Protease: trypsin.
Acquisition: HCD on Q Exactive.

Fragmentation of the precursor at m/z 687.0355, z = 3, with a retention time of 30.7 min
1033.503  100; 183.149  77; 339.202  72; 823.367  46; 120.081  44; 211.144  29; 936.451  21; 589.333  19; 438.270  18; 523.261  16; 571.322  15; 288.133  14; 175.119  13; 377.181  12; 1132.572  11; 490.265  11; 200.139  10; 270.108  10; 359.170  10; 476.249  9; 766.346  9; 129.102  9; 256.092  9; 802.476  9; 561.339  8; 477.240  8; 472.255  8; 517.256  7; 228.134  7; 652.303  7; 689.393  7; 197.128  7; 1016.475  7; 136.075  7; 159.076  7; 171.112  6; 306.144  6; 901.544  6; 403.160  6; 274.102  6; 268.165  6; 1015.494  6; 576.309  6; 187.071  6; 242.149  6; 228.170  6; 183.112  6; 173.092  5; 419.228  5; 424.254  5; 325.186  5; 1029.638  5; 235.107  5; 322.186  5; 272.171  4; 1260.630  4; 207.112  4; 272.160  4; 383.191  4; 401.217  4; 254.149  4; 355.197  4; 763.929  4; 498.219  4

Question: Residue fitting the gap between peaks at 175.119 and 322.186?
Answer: The spacing comes out at 147.067. That corresponds to phenylalanine (F), residue mass 147.068.

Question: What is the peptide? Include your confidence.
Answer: LGFTAVPIQVPIGNESNFR
Reliability: very strong

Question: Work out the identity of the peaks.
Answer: immonium F = 120.081; b2 = 171.112; int(TA) = 173.092; y1 = 175.119; int(PI-CO) = 183.149; int(VP) = 197.128; int(QV-CO) = 200.139; int(PI) = 211.144; int(QV) = 228.134; int(IQ) = 242.149; int(TAV-H2O) = 254.149; int(AVP) = 268.165; int(TAV) = 272.160; int(GFT-H2O) = 288.133; int(GFT) = 306.144; y2 = 322.186; int(QVP) = 325.186; int(PIQ) = 339.202; int(GFTA) = 377.181; b4-H2O = 401.217; b4 = 419.228; int(VPIQ) = 438.270; b5-H2O = 472.255; b5 = 490.265; y9^2 = 517.256; y4 = 523.261; a6 = 561.339; b6-H2O = 571.322; b6 = 589.333; y5 = 652.303; y6 = 766.346; y7 = 823.367; y8 = 936.451; y9-H2O = 1015.494; y9-NH3 = 1016.475; y9 = 1033.503; y10 = 1132.572; y11 = 1260.630

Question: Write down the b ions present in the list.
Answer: b2, b4, b5 and b6.

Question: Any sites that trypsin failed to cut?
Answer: None were missed.

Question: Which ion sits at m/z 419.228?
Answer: Identity of m/z 419.228: b4 - the first 4 residues (LGFT), charge 1+.

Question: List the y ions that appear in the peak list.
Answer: y1, y2, y4, y5, y6, y7, y8, y9, y10 and y11.